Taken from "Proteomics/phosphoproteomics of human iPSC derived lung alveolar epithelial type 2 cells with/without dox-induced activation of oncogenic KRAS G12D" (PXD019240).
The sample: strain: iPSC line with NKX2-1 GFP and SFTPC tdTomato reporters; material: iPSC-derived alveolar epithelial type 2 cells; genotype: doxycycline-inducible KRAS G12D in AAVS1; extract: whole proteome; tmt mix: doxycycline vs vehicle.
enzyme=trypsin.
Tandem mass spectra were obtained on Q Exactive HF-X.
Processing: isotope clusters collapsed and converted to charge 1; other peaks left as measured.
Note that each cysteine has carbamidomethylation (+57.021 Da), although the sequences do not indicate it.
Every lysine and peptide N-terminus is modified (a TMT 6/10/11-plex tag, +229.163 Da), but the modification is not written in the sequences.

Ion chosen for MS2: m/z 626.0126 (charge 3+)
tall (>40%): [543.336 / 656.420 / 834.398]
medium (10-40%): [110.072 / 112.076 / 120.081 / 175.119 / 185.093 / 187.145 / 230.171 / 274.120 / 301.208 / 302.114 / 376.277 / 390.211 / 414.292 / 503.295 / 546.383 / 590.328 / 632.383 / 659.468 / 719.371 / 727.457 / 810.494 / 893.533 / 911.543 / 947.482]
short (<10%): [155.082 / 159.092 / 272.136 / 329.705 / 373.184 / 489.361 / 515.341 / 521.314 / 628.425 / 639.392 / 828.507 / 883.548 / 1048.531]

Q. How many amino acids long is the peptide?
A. Residue count: 15.

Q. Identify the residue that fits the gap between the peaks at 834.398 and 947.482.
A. Observed difference: 113.084. Matching residue: leucine or isoleucine (L/I). Residue mass: 113.084.

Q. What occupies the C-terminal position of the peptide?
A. R (arginine).

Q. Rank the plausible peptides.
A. AIELATTLDESLTNR - 99%

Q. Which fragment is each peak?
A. y1 +R at 175.119, y3 +TN at 390.211, y4 +L at 503.295, y5 +S at 590.328, y6 +E at 719.371, y7 +D at 834.398, y8 +L at 947.482, y9 +T at 1048.531, b1 +A at 301.208, b2 +I at 414.292, b3 +E at 543.336, b4 +L at 656.420, b5 +A at 727.457, b6 +T at 828.507, y2-NH3 at 272.136, y3-NH3 at 373.184, b6-H2O at 810.494, b7-H2O at 911.543, a3 at 515.341, a4 at 628.425, tag ion at 230.171

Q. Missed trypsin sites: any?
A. It has none.

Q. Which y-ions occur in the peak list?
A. y1, y3, y4, y5, y6, y7, y8 and y9.